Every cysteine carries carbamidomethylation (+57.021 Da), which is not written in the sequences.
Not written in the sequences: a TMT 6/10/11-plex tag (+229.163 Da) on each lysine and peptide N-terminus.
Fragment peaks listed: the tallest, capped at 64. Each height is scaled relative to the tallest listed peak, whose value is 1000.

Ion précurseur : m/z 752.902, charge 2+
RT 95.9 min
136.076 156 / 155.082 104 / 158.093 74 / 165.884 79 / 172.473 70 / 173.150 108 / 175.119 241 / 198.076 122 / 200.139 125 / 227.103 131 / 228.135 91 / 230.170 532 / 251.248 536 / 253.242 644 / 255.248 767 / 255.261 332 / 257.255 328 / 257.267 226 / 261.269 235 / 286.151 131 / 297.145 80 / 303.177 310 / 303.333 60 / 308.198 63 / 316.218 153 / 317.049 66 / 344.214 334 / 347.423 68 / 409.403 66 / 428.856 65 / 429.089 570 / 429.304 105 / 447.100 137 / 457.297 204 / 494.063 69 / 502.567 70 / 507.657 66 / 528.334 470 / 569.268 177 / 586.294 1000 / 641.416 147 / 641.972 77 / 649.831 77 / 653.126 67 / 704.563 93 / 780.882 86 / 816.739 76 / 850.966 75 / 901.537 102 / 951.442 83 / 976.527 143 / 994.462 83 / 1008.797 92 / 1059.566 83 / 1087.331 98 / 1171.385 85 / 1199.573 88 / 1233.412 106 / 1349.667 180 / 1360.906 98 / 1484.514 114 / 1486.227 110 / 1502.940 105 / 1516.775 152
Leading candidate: NLAIYDGPEQR
Confidence in the match: 0.99
Modified residues: only the fixed ones
Elemental formula: C63[13C]4H106N17[15N]O21
Monoisotopic mass: 1503.7884 Da
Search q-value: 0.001
What each peak is: 175.119 [y1]; 303.177 [y2]; 586.294 [y5]; 344.214 [b1]; 457.297 [b2]; 528.334 [b3]; 641.416 [b4]; 976.527 [b7]; 158.093 [y1-NH3]; 286.151 [y2-NH3]; 569.268 [y5-NH3]; 316.218 [a1]; 429.304 [a2]; 136.076 [immonium Y]; 230.170 [cleaved tag]

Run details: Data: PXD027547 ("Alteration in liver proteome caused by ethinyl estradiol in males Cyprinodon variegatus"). The sample under study is from Cyprinodon variegatus. The study asks how the synthetic estrogen ethinyl estradiol changes the liver proteome of adult male sheepshead minnow. Fish were exposed to 100 ng/L ethinyl estradiol or a DMSO solvent control for 7 days. Five pools per treatment, each of three fish, were labelled in one TMT10-plex set and split into 8 fractions. Recorded for this sample: run type: fraction series; material: liver; sex: male; TMT mix: 5 ethinyl estradiol 100 ng/L pools and 5 solvent control (DMSO) pools; time: 7 days exposure. The proteins had been digested by trypsin. The instrument was LTQ Orbitrap Elite.